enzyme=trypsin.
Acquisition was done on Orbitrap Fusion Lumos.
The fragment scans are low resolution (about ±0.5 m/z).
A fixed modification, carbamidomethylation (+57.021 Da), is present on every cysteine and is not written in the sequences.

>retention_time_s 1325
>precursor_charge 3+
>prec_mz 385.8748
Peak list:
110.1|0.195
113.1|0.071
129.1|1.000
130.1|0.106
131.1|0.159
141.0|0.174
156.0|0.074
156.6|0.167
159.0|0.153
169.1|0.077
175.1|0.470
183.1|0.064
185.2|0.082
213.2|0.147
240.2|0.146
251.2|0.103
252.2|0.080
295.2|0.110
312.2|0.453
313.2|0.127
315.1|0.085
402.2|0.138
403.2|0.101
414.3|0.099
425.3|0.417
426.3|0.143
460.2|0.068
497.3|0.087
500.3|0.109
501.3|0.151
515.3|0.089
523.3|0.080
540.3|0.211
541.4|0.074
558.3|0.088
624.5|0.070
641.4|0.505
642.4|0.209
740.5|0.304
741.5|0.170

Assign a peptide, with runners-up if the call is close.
{"TGEKVTDLHR": "99%"}

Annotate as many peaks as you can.
110.1 immonium H
131.1 a2
141.0 b2-H2O
156.6 y2^2
159.0 b2
175.1 y1
213.2 y3^2
295.2 y2-NH3
312.2 y2
425.3 y3
426.3 y3 M+1
497.3 b5-H2O
515.3 b5
523.3 y4-NH3
540.3 y4
541.4 y4 M+1
624.5 y5-NH3
641.4 y5
642.4 y5 M+1
740.5 y6
741.5 y6 M+1

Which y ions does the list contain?
y1, y2, y3, y4, y5 and y6.

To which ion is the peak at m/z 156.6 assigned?
You are looking at y2^2 at m/z 156.6, which corresponds to the last 2 residues (HR), charge 2+.

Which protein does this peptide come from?
isoleucine--tRNA ligase (CHLRE_16g651750v5, A8J9F3), residues 514 to 523.